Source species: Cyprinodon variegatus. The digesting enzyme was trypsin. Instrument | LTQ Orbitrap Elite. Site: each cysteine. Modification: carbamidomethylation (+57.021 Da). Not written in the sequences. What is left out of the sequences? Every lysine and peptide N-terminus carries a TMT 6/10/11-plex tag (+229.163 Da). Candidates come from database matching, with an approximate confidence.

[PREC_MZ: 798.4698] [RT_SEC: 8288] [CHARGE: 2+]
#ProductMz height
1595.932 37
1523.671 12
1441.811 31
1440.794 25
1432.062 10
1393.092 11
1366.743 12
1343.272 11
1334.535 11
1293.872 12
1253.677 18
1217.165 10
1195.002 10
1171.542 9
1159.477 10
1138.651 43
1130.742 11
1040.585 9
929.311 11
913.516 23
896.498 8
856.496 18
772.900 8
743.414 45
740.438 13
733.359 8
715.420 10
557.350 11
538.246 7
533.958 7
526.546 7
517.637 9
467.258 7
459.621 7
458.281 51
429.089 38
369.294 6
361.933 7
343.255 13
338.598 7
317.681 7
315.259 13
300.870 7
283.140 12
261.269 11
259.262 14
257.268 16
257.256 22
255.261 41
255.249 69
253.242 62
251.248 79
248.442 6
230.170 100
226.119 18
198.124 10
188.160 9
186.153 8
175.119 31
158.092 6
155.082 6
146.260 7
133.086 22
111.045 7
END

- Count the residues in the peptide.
  Length: 13 residues.

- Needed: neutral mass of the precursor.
  1594.925 Da, found by subtracting 1.00728 from the m/z and multiplying the difference by 2.

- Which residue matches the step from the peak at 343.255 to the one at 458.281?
  The residue mass of aspartate (D) is 115.027, which matches the gap of 115.026.

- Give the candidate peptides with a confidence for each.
  IDVGEIGPQALVR
Posterior probability: 0.99

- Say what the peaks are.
    158.092 y1-NH3
  175.119 y1
  230.170 intact tag
  283.140 int. GPQ
  315.259 a1
  343.255 b1
  458.281 b2
  557.350 b3
  715.420 a5
  740.438 y7
  743.414 b5
  856.496 b6
  913.516 b7
  1253.677 y12
  1595.932 parent

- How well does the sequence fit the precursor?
  Computed m/z 798.4695, giving +0.3 ppm error.